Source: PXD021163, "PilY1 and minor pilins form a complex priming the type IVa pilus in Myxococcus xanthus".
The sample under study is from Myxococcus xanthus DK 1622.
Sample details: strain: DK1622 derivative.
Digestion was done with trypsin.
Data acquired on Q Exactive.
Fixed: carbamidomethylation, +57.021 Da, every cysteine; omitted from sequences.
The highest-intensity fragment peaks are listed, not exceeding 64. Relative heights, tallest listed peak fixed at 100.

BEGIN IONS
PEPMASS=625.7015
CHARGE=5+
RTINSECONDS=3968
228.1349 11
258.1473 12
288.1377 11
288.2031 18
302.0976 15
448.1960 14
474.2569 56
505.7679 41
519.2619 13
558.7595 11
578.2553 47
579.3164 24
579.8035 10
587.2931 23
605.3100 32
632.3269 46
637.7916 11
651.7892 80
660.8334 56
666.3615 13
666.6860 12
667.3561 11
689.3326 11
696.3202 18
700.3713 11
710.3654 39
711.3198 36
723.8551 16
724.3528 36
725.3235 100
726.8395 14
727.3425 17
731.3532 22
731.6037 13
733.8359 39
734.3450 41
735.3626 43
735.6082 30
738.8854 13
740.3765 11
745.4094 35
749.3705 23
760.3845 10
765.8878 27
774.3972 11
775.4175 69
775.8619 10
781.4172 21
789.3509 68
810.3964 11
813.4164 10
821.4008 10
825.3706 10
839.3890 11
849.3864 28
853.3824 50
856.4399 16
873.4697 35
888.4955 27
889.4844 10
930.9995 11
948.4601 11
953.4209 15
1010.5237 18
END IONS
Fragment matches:
b12 2+ 725.32
b11 2+ 651.79
b13 2+ 789.35
y11 2+ 660.83
y4 474.26
b14 2+ 853.38
b10 2+ 578.26
y6 632.33
y9 2+ 505.77
y12 2+ 710.37
y7 745.41
y8 873.47
y13-NH3 2+ 765.89
y9 1010.52
y8-NH3 856.44
YFH internal 448.20
y2-H2O 258.15
QV internal 228.13
y13 2+ 774.40
Sequences that fit:
1. GEERPEADRDFFQQVYFHQLGTPTEK, probability 0.90
Modified residues: none
Calculated monoisotopic mass: 3123.4686 Da
Mass error: +0.8 ppm
Share of listed intensity explained: 47%
Bonds covered: 11 of 25
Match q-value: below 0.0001
From protein: prolyl oligopeptidase (MXAN_3129, Q1D7P1)
Residues: 233-258